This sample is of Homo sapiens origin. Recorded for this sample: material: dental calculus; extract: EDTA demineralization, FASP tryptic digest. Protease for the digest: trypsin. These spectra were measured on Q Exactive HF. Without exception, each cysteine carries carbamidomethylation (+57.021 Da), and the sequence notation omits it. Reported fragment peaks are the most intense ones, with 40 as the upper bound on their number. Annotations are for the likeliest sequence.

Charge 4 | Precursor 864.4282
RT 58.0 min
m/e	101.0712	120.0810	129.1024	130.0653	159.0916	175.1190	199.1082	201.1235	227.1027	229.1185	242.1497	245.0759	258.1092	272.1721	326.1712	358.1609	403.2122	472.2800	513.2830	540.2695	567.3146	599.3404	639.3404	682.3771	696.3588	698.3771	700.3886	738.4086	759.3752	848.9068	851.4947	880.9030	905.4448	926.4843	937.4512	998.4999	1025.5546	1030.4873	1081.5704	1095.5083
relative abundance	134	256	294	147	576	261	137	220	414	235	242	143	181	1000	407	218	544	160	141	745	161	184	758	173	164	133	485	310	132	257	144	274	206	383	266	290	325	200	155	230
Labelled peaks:
Imm-Q 101.0712
Imm-W 159.0916
y1 175.1190
TP internal 199.1082
a2 201.1235
PE internal 227.1027
b2 229.1185
LQ internal 242.1497
DE internal 245.0759
QE internal 258.1092
y2 272.1721
PEV internal 326.1712
LDE internal 358.1609
y3 403.2122
KELT internal 472.2800
b9++ 513.2830
y4 540.2695
PEVLQ internal 567.3146
b5 599.3404
y5 639.3404
b6-H2O 682.3771
PEVLQE internal 696.3588
b12++ 698.3771
b6 700.3886
y6 738.4086
y14-CH4SO++ 848.9068
y7 851.4947
y14++ 880.9030
y15-CH4SO++ 905.4448
b8 926.4843
y15++ 937.4512
b9 1025.5546
y16++ 1030.4873
y9-CH4SO 1081.5704
Sequence: VEKELTPEVLQEWLDELEEM(+15.99)M(+15.99)LVVHMPR
How sure: very high
Chemical formula: C152H244N36O49S3
Calculated mass: 3453.6870 Da
Error: -1.0 ppm
Matched intensity: 88%
Bonds covered: 15 of 27
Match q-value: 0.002
From protein: Antithrombin-III (SERPINC1, P01008)
Position in protein: 327-354
Order not shown by the fragments: V1-E2, K3-L5, P7-E8, L10-E12, D15-M21